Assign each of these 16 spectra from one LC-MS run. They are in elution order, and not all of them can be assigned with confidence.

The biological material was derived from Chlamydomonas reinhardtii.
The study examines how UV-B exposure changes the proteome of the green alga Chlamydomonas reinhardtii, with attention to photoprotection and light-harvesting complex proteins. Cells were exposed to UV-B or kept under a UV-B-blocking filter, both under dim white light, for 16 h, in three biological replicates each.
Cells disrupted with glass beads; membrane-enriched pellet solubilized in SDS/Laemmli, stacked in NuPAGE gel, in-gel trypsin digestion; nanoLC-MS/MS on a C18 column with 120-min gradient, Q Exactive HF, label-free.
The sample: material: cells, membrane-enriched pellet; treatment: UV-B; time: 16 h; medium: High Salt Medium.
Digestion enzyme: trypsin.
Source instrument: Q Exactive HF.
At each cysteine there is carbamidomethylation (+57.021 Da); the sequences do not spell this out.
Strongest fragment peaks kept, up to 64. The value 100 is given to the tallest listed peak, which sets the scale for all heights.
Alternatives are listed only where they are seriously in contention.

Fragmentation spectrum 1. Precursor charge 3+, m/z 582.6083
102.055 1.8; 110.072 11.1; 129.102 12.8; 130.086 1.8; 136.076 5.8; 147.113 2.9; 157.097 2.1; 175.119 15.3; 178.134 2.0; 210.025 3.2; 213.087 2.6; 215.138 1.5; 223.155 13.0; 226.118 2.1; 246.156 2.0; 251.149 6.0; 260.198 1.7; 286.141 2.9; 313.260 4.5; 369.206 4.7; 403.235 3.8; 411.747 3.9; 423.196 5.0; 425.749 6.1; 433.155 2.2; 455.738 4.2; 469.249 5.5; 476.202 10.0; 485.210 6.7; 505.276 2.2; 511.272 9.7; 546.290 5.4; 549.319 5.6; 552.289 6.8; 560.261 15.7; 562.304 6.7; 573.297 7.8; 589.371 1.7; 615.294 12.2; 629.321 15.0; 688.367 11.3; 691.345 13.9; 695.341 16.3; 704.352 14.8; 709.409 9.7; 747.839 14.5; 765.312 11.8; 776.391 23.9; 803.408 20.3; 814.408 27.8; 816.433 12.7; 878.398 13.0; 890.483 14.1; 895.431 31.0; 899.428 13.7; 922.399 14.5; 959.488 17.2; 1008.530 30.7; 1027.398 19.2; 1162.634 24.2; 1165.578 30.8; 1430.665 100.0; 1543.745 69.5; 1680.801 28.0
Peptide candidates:
* HIQGDRM[Oxidation]DFPEVER selected as M+1 [more likely than not]
Labelled peaks: 102.055: Imm-E, 110.072: Imm-H, 175.119: y1, 223.155: a2, 251.149: b2, 403.235: y3, 476.202: b8-H2O^2, 485.210: b8^2, 629.321: y5, 747.839: y12^2, 776.391: y6, 1430.665: y12-CH4SO, 1543.745: y13-CH4SO

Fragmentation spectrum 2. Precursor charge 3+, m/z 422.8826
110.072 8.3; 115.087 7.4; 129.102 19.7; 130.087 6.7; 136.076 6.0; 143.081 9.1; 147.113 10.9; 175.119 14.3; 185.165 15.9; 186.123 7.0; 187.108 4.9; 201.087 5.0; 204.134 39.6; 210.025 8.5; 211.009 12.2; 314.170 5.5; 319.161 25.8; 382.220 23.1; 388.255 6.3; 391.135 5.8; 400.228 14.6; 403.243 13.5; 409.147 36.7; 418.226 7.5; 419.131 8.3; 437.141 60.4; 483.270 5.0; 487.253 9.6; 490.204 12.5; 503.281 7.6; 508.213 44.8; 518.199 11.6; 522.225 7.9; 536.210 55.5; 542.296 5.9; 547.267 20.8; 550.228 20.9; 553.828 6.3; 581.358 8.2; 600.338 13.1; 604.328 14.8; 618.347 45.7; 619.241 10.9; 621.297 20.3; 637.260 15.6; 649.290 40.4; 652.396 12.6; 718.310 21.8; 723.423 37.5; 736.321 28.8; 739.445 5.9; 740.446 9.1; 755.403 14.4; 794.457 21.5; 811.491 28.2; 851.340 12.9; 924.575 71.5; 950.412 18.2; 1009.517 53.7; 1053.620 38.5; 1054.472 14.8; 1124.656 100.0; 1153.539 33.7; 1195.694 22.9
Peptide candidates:
* IVD[Dehydrated]DSHISVDGK [about even]
* IVDD[Dehydrated]SHISVDGK [about even]
* IVDDS[Dehydrated]HISVDGK [less likely]
The doubt is over which residue is modified.
Labelled peaks, assuming the first: 110.072: Imm-H, 129.102: y1-H2O, 130.087: y1-NH3, 147.113: y1, 185.165: a2, 186.123: y2-H2O, 187.108: y2-NH3, 204.134: y2, 319.161: y3, 418.226: y4, 437.141: int D[Dehydrated]DSH, 487.253: y5-H2O, 600.338: y6-H2O, 618.347: y6, 621.297: a6, 649.290: b6, 755.403: y7, 1054.472: y10, 1153.539: y11

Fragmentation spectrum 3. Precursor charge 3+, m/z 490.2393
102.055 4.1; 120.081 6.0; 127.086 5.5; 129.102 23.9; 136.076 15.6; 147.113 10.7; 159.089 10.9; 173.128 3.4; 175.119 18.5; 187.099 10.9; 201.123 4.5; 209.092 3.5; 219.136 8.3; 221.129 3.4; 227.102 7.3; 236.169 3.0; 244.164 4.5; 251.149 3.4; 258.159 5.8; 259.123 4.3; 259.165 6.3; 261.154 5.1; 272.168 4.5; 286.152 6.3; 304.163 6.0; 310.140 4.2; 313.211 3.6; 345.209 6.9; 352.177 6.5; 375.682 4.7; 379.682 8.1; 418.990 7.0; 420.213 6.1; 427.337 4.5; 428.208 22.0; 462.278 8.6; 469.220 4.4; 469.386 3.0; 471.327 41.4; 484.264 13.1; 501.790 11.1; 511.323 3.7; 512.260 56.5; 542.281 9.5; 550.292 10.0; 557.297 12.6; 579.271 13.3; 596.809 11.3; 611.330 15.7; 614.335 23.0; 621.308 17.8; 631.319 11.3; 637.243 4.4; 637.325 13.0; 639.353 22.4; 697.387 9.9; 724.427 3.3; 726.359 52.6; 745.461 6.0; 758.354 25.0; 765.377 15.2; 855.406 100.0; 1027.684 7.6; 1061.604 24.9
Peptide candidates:
* VWTPEPHCNVTK selected as M+1 [almost certain]
Order not fixed by the main ion series: V1-W2, T3-P4, C8-T11
Labelled peaks: 102.055: Imm-E, 129.102: y1-H2O, 147.113: y1, 159.089: Imm-W, 258.159: a2, 286.152: b2, 379.682: y6^2, 428.208: y7^2, 484.264: b4, 621.308: y5, 758.354: y6, 855.406: y7

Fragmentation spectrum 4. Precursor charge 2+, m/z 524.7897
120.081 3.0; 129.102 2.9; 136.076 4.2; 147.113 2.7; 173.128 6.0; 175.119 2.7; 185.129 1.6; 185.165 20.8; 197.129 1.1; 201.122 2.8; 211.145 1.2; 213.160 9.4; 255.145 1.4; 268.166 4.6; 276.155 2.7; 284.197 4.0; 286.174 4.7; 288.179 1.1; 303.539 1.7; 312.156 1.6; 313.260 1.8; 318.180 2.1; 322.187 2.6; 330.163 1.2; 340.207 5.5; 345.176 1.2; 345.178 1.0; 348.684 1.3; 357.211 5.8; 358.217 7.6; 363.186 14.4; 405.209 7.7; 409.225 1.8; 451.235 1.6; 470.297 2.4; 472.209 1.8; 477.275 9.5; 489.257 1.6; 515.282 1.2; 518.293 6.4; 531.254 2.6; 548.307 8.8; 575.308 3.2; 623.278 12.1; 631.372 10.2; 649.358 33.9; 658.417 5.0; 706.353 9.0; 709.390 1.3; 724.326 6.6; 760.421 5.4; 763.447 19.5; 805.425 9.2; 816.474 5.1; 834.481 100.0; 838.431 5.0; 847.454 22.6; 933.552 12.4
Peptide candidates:
* SLSELISGGGK selected as M+1 [almost certain]
Order not fixed by the main ion series: S1-L2
Labelled peaks: 129.102: y1-H2O, 147.113: y1, 173.128: a2, 201.122: b2, 318.180: y4, 405.209: y5, 515.282: parent-H2O^2, 518.293: y6, 631.372: y7, 760.421: y8, 847.454: y9

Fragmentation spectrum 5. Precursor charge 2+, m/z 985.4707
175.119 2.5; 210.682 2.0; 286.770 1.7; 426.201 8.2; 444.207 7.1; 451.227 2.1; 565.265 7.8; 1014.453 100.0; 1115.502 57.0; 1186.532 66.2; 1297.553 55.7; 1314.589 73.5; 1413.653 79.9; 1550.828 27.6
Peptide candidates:
* GSVEAIVQATPD[Dehydrated]EVSSENR [less likely]
* GSVEAIVQATPDEVS[Dehydrated]SENR [less likely]
* GSVEAIVQATPDEVSS[Dehydrated]ENR [less likely]
The doubt is over which residue is modified.
Labelled peaks, assuming the first: 175.119: y1, 426.201: b5-H2O, 444.207: b5, 1014.453: y9, 1115.502: y10, 1186.532: y11, 1297.553: y12-NH3, 1314.589: y12, 1413.653: y13

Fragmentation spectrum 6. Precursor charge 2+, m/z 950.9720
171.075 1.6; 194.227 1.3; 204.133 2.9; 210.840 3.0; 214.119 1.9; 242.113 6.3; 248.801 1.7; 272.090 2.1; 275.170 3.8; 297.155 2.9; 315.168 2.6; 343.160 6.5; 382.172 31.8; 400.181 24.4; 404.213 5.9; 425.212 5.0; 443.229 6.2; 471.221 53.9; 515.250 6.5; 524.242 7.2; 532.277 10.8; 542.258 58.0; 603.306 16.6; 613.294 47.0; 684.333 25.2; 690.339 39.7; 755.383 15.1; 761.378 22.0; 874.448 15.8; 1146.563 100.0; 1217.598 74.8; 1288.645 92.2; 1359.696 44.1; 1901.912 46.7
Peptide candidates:
* [Formyl]-AAATGAAAAAGSQLASAQEAGK [highly likely]
Order not fixed by the main ion series: A1-A2, G11-Q13, G21-K22
Labelled peaks: 171.075: b2, 204.133: y2, 214.119: a3, 242.113: b3, 275.170: y3, 343.160: b4, 382.172: b5-H2O, 400.181: b5, 404.213: y4, 471.221: b6, 515.250: y5-NH3, 524.242: b7-H2O, 532.277: y5, 542.258: b7, 603.306: y6, 613.294: b8, 684.333: b9, 690.339: y7, 755.383: b10, 761.378: y8, 874.448: y9, 1146.563: y12, 1217.598: y13, 1288.645: y14, 1359.696: y15

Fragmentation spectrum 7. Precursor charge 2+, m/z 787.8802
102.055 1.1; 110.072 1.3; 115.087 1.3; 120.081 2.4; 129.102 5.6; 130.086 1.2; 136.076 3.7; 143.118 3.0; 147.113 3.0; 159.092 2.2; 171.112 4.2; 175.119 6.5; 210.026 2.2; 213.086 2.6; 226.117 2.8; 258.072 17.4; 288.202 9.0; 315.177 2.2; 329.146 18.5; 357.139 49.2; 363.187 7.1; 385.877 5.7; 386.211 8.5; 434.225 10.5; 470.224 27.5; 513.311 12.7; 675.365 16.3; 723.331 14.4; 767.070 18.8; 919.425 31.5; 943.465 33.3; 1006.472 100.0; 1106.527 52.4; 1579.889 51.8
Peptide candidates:
* [Formyl]-GGDVLVSEDAGLASEK [highly likely]
Order not fixed by the main ion series: G1-D3, E8-D9, A10-L12, S14-E15
Labelled peaks: 102.055: Imm-E, 129.102: y1-H2O, 130.086: y1-NH3, 143.118: int GL-CO, 147.113: y1, 171.112: int GL, 258.072: b3, 329.146: a4, 357.139: b4, 363.187: y3, 434.225: y4, 470.224: b5, 675.365: y7, 919.425: y9, 1006.472: y10

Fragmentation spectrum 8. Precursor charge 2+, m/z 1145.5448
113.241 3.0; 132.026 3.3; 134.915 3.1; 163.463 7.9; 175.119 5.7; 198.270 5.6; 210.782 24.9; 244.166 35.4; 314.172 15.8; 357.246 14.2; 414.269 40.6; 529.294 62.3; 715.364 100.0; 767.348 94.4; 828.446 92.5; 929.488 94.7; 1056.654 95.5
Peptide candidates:
* VVDTTNDASSGAGWTIGEN[Deamidated]GLPK [highly likely]
Order not fixed by the main ion series: V1-D3, T4-W14, G17-E18, P22-K23
Labelled peaks: 244.166: y2, 314.172: b3, 357.246: y3, 414.269: y4, 529.294: y5, 715.364: y7, 828.446: y8, 929.488: y9

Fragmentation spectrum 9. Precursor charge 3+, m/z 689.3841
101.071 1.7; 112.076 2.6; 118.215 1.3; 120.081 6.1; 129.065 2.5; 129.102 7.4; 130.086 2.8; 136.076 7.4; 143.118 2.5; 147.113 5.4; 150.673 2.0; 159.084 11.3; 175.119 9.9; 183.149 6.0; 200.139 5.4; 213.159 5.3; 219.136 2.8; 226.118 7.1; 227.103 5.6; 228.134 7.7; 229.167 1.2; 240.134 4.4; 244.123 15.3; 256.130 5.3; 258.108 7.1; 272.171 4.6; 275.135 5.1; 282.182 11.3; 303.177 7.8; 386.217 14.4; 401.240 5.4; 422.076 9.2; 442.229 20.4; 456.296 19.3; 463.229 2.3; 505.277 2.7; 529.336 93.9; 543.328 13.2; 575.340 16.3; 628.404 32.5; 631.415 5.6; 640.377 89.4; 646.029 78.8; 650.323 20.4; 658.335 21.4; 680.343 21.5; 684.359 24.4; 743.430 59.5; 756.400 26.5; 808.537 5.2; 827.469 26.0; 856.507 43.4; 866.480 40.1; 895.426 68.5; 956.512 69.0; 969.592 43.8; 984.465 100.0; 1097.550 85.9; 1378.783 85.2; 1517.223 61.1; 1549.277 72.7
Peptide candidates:
* GEAKPTDK[Formyl]EIIIDVPLATK [more likely than not]
* GEAK[Formyl]PTDKEIIIDVPLATK [less likely]
The doubt is over which residue is modified.
Labelled peaks, assuming the first: 129.102: y1-H2O, 130.086: y1-NH3, 147.113: y1, 258.108: b3, 282.182: int PLA, 442.229: int KPTD, 529.336: y5, 628.404: y6, 743.430: y7, 856.507: y8, 969.592: y9, 984.465: b9, 1097.550: b10

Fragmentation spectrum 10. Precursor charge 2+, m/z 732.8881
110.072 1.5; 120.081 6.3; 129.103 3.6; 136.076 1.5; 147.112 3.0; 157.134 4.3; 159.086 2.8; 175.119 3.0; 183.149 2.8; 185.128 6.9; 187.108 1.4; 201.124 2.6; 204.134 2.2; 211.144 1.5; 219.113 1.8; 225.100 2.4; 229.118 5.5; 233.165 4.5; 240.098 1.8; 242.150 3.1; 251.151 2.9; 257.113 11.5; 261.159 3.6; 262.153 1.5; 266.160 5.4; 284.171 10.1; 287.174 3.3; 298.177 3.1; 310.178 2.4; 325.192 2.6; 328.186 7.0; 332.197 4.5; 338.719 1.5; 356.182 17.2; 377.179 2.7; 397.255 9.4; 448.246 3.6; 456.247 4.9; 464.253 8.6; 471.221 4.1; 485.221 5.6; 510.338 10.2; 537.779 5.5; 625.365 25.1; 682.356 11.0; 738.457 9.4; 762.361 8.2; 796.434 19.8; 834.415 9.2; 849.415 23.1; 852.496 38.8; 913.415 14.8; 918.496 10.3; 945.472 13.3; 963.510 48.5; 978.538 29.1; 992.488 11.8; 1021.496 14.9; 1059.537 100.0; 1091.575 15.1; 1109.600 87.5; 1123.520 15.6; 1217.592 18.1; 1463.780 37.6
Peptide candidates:
* [Formyl]-DLVEQNIDILHK [highly likely]
Order not fixed by the main ion series: D1-L2
Labelled peaks: 110.072: Imm-H, 129.103: y1-H2O, 147.112: y1, 229.118: a2, 251.151: int LH, 257.113: b2, 266.160: y2-H2O, 284.171: y2, 328.186: a3, 356.182: b3, 397.255: y3, 456.247: int NIDI, 471.221: int VEQN, 485.221: b4, 510.338: y4, 625.365: y5, 738.457: y6, 852.496: y7, 963.510: y8-NH3, 1091.575: y9-H2O, 1109.600: y9

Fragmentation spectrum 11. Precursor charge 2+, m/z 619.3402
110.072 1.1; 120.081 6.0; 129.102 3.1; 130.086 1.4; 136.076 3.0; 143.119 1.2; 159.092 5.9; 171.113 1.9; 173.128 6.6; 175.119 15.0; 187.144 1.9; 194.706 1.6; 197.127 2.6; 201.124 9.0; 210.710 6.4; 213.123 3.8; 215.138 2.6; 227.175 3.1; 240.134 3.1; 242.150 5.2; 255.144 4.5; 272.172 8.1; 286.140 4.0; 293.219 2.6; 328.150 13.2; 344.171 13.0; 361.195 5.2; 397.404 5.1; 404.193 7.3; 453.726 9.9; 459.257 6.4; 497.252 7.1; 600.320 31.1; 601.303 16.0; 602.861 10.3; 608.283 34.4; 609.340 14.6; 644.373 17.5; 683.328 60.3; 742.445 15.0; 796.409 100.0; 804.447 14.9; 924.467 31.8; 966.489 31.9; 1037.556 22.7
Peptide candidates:
* SLLQLGD[Dehydrated]AWPR [highly likely]
Order not fixed by the main ion series: S1-L2, G6-W9
Labelled peaks: 143.119: int LG-CO, 159.092: Imm-W, 171.113: int LG, 173.128: a2, 175.119: y1, 201.124: b2, 227.175: int LL, 242.150: int LQ, 255.144: y2-NH3, 272.172: y2, 683.328: y6, 796.409: y7, 924.467: y8, 1037.556: y9

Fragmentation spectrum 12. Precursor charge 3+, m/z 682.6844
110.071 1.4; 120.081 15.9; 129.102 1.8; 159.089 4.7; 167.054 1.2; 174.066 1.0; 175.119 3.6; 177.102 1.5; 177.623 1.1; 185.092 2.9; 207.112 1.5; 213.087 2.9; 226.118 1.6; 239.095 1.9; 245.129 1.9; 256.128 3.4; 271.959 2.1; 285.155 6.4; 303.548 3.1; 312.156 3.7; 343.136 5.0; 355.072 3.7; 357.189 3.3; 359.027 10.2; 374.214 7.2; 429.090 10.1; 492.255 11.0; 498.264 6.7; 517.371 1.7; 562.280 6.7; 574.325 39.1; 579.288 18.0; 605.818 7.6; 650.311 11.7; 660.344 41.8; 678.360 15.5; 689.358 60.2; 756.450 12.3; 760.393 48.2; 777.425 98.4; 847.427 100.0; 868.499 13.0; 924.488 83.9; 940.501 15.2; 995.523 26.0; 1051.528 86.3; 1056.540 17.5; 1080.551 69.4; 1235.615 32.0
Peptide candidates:
* [Formyl]-VGAVHSVVFAGFSADSLAQR [more likely than not]
Labelled peaks: 110.071: Imm-H, 120.081: Imm-F, 175.119: y1, 185.092: b2, 256.128: b3, 357.189: y3-NH3, 374.214: y3, 492.255: b5, 498.264: b10^2, 574.325: y5, 579.288: b6, 660.344: b7-H2O, 678.360: b7, 689.358: y6, 760.393: y7, 777.425: b8, 847.427: y8, 924.488: b9, 995.523: b10, 1051.528: y10

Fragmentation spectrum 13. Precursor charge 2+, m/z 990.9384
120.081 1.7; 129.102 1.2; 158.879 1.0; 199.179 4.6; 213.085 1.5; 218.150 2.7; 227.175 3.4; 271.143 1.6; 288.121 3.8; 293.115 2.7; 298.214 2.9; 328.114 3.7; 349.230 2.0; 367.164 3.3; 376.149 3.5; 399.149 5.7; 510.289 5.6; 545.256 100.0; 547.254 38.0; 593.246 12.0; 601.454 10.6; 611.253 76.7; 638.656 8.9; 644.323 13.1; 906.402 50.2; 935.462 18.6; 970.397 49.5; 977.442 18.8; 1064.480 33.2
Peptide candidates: no reliable match

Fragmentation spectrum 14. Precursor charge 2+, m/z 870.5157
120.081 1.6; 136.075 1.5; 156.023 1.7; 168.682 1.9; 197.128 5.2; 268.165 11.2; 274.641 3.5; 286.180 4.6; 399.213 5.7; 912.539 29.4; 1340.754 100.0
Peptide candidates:
* ITALPAFLPTLANLQR selected as M+1 [about even]
Labelled peaks: 120.081: Imm-F, 197.128: b2-H2O, 268.165: b3-H2O, 286.180: b3, 912.539: y8, 1340.754: y12

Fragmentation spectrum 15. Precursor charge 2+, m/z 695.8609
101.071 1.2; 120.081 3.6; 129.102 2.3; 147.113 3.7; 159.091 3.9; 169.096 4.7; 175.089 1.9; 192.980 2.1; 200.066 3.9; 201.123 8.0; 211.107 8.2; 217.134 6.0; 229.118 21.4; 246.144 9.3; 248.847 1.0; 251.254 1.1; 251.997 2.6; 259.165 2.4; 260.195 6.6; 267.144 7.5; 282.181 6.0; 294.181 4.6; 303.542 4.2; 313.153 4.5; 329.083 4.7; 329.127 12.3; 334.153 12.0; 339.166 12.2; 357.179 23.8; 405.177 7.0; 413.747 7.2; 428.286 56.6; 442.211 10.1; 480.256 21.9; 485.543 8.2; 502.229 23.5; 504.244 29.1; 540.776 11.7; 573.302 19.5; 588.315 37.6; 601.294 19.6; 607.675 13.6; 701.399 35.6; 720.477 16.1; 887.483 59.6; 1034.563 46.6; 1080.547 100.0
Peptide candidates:
* [Formyl]-TVQFWLCPALK [highly likely]
Order not fixed by the main ion series: T1-V2, P8-A9
Labelled peaks: 101.071: Imm-Q, 120.081: Imm-F, 129.102: y1-H2O, 147.113: y1, 159.091: Imm-W, 169.096: int PA, 201.123: a2, 211.107: b2-H2O, 229.118: b2, 260.195: y2, 282.181: int PAL, 329.127: int CPA, 334.153: int FW, 339.166: b3-H2O, 357.179: b3, 428.286: y4, 442.211: int LCPA, 504.244: b4, 588.315: y5, 701.399: y6, 887.483: y7

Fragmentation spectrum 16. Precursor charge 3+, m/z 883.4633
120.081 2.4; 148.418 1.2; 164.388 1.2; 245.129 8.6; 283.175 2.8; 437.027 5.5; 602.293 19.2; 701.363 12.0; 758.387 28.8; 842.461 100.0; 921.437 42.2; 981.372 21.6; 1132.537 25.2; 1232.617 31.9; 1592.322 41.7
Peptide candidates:
* [Formyl]-LPPHEVGYPGGVFAPFIPGDLAELK [about even]
Labelled peaks: 120.081: Imm-F, 245.129: int PF, 602.293: b5, 701.363: b6, 758.387: b7, 842.461: y8, 921.437: b8, 1132.537: b11